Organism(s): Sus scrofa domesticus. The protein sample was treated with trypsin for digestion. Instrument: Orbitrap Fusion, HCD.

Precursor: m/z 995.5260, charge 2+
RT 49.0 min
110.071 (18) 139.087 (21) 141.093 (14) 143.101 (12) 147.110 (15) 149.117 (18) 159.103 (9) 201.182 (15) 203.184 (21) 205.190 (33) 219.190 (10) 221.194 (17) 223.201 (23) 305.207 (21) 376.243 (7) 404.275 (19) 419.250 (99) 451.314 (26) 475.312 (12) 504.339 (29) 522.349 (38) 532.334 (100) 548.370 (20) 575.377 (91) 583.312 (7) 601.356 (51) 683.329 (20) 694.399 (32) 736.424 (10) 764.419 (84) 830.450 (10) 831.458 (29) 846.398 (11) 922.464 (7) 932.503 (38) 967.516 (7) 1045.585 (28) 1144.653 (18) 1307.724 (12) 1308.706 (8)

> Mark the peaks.
y1 +K[+304.2054] 451.314
y2 +A 522.349
y4 +GD 694.399
y5 +H 831.458
y6 +T 932.503
y7 +I 1045.585
y8 +V 1144.653
y9 +Y 1307.724
b1 +[+304.2054]-N 419.250
b2 +I 532.334
b3 +C[+47.9847] 683.329
b4 +Y 846.398
a2 504.339
Imm-H 110.071

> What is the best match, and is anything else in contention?
* [+304.2054]-NIC[+47.9847]YVITHGDAK[+304.2054] [90%]